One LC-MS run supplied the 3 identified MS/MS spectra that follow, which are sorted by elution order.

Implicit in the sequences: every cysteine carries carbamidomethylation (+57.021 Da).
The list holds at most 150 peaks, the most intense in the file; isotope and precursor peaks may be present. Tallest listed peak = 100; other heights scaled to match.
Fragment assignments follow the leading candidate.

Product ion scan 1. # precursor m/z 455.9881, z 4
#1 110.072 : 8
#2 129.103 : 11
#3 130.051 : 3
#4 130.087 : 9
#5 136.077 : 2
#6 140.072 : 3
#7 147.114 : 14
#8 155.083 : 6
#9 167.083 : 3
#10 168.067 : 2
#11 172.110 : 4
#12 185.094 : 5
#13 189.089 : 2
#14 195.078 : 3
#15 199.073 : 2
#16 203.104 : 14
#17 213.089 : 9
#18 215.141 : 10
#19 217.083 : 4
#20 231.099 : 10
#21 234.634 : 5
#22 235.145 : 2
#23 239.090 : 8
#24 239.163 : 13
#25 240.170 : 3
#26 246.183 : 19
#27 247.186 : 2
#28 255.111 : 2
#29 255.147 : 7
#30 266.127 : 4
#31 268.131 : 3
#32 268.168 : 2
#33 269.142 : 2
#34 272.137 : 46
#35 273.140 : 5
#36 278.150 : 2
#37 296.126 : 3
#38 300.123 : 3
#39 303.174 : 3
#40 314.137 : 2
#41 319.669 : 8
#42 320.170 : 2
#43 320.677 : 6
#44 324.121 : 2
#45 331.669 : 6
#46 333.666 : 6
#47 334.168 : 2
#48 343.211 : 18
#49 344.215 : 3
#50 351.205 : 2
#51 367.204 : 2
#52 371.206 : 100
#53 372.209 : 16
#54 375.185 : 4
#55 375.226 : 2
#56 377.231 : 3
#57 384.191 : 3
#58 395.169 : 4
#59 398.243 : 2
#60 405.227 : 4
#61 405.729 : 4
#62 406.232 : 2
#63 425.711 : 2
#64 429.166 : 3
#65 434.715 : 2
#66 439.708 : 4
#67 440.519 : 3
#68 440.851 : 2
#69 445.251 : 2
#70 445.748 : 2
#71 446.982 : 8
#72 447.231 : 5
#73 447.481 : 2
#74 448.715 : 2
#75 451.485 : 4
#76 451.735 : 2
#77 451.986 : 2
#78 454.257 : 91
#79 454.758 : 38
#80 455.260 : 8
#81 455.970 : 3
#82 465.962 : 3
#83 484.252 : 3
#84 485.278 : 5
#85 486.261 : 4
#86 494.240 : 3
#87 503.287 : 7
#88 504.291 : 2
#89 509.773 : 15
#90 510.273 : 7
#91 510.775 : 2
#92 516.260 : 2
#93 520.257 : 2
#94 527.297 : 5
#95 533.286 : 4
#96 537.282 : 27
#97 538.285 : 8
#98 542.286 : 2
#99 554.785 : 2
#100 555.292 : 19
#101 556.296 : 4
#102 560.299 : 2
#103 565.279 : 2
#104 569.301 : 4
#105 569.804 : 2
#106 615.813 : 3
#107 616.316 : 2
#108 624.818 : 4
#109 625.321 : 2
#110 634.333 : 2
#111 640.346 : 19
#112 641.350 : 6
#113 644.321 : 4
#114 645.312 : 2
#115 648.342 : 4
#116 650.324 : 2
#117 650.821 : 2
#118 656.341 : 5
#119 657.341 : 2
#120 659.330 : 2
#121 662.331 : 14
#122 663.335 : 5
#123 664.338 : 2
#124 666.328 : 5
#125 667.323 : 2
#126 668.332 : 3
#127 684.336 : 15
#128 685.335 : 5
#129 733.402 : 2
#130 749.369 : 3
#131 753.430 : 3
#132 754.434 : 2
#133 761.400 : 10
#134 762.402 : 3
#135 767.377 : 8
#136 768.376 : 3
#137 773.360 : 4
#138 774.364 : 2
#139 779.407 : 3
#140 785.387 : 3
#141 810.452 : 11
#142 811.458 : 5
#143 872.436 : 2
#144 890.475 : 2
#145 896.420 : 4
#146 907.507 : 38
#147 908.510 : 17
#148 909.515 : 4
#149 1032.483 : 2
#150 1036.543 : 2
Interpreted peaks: 147.114 = y1, 246.183 = y2, 375.226 = y3, 503.287 = y4, 640.346 = y5, 320.677 = y5++, 753.430 = y6, 810.452 = y7, 405.729 = y7++, 907.507 = y8, 454.257 = y8++, 303.174 = y8+++, 1036.543 = y9, 569.301 = y10++, 484.252 = y13+++, 272.137 = b2, 371.206 = b3, 234.634 = b4++, 555.292 = b5, 278.150 = b5++, 684.336 = b6, 785.387 = b7, 129.103 = y1-H2O, 130.087 = y1-NH3, 485.278 = y4-H2O, 486.261 = y4-NH3, 890.475 = y8-NH3, 445.251 = y8-H2O++, 445.748 = y8-NH3++, 509.773 = y9-H2O++, 560.299 = y10-H2O++, 624.818 = y11-H2O++, 668.332 = y12-H2O++, 255.111 = b2-NH3, 537.282 = b5-H2O, 269.142 = b5-H2O++, 666.328 = b6-H2O, 333.666 = b6-H2O++, 767.377 = b7-H2O, 384.191 = b7-H2O++, 896.420 = b8-H2O, 448.715 = b8-H2O++, 650.821 = b12-H2O++, 343.211 = a3, 527.297 = a5, 656.341 = a6, 451.485 = precursor-H2O++++, 451.735 = precursor-NH3++++, 155.083 = int PG, 167.083 = int PS-H2O, 185.094 = int PS, 189.089 = int SE-CO, 199.073 = int SE-H2O, 203.104 = int ET-CO, 213.089 = int ET-H2O, 217.083 = int SE, 231.099 = int ET, 266.127 = int HQ, 268.168 = int PGI, 296.126 = int PSE-H2O, 314.137 = int PSE, 395.169 = int HQE, 405.227 = int PGIH, 494.240 = int HQEV, 533.286 = int PGIHQ, 662.331 = int PGIHQE, 110.072 = imm H, 247.186 = y2 13C, 273.140 = b2 13C, 334.168 = b6-H2O++ 13C, 344.215 = a3 13C, 372.209 = b3 13C, 406.232 = y7++ 13C, 451.986 = precursor-NH3++++ 13C, 454.758 = y8++ 13C, 455.260 = y8++ 13C2, 504.291 = y4 13C, 510.273 = y9-H2O++ 13C, 510.775 = y9-H2O++ 13C2, 538.285 = b5-H2O 13C, 556.296 = b5 13C, 569.804 = y10++ 13C, 625.321 = y11-H2O++ 13C, 641.350 = y5 13C, 657.341 = a6 13C, 663.335 = int PGIHQE 13C, 664.338 = int PGIHQE 13C2, 685.335 = b6 13C, 754.434 = y6 13C, 768.376 = b7-H2O 13C, 811.458 = y7 13C, 908.510 = y8 13C, 909.515 = y8 13C2
Possible identities: {"RDVPSETEPGIHQEVK": 0.99}
Modifications: none
Monoisotopic mass: 1819.9064 Da
From protein: Sterile alpha motif domain-containing protein 15 (SAMD15, Q9P1V8)

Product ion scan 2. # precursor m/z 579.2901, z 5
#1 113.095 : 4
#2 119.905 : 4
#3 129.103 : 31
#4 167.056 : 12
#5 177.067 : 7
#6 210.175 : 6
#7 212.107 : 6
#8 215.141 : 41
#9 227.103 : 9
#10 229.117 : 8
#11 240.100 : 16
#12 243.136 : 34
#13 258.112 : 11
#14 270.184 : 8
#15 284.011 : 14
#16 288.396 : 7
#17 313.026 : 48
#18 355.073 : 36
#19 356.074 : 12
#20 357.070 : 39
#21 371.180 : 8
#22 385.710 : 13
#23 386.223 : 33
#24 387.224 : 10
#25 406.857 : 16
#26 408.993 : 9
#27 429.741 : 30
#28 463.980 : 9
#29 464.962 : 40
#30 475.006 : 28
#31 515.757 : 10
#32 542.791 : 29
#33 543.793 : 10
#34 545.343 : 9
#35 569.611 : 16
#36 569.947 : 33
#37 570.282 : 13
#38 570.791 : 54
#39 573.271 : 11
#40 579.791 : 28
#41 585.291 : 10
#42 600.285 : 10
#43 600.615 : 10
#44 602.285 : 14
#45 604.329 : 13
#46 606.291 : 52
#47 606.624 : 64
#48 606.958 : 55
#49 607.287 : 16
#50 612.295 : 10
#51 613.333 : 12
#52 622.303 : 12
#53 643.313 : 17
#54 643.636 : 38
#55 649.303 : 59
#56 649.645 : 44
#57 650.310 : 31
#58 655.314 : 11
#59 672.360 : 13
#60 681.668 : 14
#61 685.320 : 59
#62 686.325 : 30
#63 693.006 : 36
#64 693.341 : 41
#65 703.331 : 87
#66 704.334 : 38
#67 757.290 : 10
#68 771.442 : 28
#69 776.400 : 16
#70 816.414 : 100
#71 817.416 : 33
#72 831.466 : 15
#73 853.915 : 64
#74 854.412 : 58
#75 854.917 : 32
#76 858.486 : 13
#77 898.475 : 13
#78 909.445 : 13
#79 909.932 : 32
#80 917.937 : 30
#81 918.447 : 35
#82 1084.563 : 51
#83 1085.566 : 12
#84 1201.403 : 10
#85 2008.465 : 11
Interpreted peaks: 545.343 = y4, 771.442 = y6, 386.223 = y6++, 858.486 = y7, 429.741 = y7++, 1084.563 = y9, 542.791 = y9++, 672.360 = y11++, 853.915 = y14++, 569.611 = y14+++, 917.937 = y15++, 612.295 = y15+++, 655.314 = y16+++, 693.006 = y17+++, 602.285 = b5, 703.331 = b6, 816.414 = b7, 129.103 = y1-H2O, 685.320 = b6-H2O, 585.291 = b10-NH3++, 686.325 = b6-H2O 13C, 693.341 = y17+++ 13C, 704.334 = b6 13C, 817.416 = b7 13C, 854.412 = y14++ 13C, 854.917 = y14++ 13C2, 1085.566 = y9 13C
Possible identities: {"KTNEETILEQSEM[Oxidation]MKPESPEEIRK": 0.85, "KTNEETILEQSEMM[Oxidation]KPESPEEIRK": 0.05}
The site of the modification is ambiguous.
Modifications: oxidation on M13
Monoisotopic mass: 2891.3892 Da
From protein: Sterile alpha motif domain-containing protein 15 (SAMD15, Q9P1V8)

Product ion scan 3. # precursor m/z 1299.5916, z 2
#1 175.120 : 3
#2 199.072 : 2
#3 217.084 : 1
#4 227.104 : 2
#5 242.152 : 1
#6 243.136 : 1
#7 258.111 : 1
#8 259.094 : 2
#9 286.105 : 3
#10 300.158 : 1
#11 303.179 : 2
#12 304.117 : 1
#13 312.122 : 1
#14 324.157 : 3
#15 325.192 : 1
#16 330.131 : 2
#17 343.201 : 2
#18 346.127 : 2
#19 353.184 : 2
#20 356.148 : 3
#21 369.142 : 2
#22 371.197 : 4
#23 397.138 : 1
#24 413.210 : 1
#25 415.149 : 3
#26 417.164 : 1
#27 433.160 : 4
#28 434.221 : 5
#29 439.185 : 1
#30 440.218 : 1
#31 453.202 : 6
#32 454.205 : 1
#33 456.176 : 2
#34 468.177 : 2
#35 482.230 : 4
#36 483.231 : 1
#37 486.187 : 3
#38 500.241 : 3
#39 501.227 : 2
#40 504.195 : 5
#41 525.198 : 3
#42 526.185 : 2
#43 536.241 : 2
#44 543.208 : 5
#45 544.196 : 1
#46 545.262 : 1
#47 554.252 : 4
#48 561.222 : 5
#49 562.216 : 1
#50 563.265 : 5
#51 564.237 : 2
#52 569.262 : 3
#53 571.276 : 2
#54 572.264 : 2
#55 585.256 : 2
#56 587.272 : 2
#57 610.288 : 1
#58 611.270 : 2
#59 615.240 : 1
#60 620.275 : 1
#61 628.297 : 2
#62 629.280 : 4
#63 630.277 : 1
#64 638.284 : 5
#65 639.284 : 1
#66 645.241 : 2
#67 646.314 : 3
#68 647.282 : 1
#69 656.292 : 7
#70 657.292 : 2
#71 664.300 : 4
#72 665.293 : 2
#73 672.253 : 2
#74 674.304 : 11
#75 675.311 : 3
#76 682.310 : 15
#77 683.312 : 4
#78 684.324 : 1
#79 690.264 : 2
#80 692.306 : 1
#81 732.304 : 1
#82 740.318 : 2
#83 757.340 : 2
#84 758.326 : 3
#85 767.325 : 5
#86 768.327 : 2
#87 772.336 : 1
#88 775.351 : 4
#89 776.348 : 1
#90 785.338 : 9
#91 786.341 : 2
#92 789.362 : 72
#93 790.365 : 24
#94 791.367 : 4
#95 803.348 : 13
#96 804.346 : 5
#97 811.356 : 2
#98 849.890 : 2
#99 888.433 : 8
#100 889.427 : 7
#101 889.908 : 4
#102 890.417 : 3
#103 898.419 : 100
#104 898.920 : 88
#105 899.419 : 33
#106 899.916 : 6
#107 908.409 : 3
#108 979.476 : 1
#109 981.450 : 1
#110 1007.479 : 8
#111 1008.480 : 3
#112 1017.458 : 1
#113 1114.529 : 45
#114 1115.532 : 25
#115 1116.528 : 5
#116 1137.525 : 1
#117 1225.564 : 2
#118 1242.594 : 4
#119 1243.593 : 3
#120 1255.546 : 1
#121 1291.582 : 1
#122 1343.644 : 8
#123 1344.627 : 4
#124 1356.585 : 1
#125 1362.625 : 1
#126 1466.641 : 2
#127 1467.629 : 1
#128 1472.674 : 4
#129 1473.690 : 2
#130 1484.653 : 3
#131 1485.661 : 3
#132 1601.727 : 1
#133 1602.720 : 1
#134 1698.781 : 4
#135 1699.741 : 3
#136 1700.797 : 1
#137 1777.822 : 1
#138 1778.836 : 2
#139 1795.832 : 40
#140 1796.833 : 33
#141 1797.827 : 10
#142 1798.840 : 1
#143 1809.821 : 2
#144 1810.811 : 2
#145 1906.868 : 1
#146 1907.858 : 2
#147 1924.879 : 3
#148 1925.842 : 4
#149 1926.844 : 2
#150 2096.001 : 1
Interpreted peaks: 175.120 = y1, 303.179 = y2, 434.221 = y3, 563.265 = y4, 692.306 = y5, 789.362 = y6, 888.433 = y7, 1114.529 = y9, 1242.594 = y10, 1343.644 = y11, 1472.674 = y12, 1601.727 = y13, 1698.781 = y14, 849.890 = y14++, 1795.832 = y15, 898.419 = y15++, 1924.879 = y16, 304.117 = b3, 433.160 = b4, 504.195 = b5, 561.222 = b6, 674.304 = b7, 803.348 = b8, 1255.546 = b12, 1356.585 = b13, 1484.653 = b14, 1809.821 = b17, 1906.868 = b18, 772.336 = y6-NH3, 1225.564 = y10-NH3, 1777.822 = y15-H2O, 889.908 = y15-NH3++, 1907.858 = y16-NH3, 286.105 = b3-H2O, 415.149 = b4-H2O, 486.187 = b5-H2O, 543.208 = b6-H2O, 656.292 = b7-H2O, 785.338 = b8-H2O, 1466.641 = b14-H2O, 646.314 = a7, 775.351 = a8, 199.072 = int SE-H2O, 217.084 = int SE, 227.104 = int EP, 242.152 = int AGL, 243.136 = int LE, 258.111 = int EAG, 259.094 = int EE, 300.158 = int GLE, 312.122 = int EEA-H2O, 324.157 = int EPP, 330.131 = int EEA, 346.127 = int SEE, 356.148 = int PEE, 371.197 = int EAGL, 417.164 = int SEEA, 453.202 = int EPPE, 554.252 = int PPEET, 585.256 = int PEETQ, 682.310 = int PPEETQ, 454.205 = int EPPE 13C, 657.292 = b7-H2O 13C, 675.311 = b7 13C, 683.312 = int PPEETQ 13C, 776.348 = a8 13C, 786.341 = b8-H2O 13C, 790.365 = y6 13C, 791.367 = y6 13C2, 804.346 = b8 13C, 890.417 = y15-NH3++ 13C, 898.920 = y15++ 13C, 899.419 = y15++ 13C2, 899.916 = y15++ 13C3, 1115.532 = y9 13C, 1116.528 = y9 13C2, 1243.593 = y10 13C, 1473.690 = y12 13C, 1485.661 = b14 13C, 1602.720 = y13 13C, 1778.836 = y15-H2O 13C, 1796.833 = y15 13C, 1797.827 = y15 13C2, 1798.840 = y15 13C3, 1810.811 = b17 13C
Possible identities: {"SSEEAGLEPPEETQPEVPEEMQR": 0.99}
Modifications: none
Monoisotopic mass: 2597.1439 Da
From protein: Sterile alpha motif domain-containing protein 15 (SAMD15, Q9P1V8)

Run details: The specimen is from Homo sapiens. The digesting enzyme was trypsin. Frag. method: HCD.